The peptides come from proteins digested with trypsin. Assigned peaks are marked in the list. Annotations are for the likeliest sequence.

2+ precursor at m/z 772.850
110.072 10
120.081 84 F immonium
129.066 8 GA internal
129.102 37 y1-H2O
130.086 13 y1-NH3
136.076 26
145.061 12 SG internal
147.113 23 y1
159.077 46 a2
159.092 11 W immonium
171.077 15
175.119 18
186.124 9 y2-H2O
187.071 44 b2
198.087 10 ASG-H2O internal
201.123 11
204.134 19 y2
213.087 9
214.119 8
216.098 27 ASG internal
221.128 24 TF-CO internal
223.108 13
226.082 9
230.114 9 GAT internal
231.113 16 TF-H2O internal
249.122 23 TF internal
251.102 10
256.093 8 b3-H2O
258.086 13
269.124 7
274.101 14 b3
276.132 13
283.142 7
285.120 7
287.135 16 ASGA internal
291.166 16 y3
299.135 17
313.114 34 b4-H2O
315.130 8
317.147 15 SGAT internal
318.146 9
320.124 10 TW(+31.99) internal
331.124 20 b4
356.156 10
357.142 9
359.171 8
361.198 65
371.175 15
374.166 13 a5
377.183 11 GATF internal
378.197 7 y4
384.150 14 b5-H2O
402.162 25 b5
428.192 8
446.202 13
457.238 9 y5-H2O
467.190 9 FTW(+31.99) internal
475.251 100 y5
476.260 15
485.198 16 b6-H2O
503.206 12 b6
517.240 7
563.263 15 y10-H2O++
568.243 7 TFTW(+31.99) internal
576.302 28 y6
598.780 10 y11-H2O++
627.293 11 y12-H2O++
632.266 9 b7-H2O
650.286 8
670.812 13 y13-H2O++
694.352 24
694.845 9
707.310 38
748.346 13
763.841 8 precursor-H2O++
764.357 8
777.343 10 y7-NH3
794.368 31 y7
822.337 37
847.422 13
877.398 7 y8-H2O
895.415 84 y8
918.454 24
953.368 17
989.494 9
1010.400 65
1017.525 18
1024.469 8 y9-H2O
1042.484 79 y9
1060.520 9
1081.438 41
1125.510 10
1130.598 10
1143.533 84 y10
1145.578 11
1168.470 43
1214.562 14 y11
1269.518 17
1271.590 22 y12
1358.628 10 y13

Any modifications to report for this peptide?
Yes. Modification(s): dioxidation on W9.

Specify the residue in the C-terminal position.
That is lysine (K).

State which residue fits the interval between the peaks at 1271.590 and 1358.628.
A difference of 87.038 is observed; it matches serine (S), residue mass 87.032.

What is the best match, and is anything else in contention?
1. DASGATFTW(+31.99)TPSSGK | 0.90

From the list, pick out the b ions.
b2, b3, b4, b5 and b6.

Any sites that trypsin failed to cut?
There are none.

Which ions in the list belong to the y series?
y1, y2, y3, y4, y5, y6, y7, y8, y9, y10, y11, y12 and y13.

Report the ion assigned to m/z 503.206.
Assignment for m/z 503.206: b6, i.e. the first 6 residues (DASGAT), charge 1+.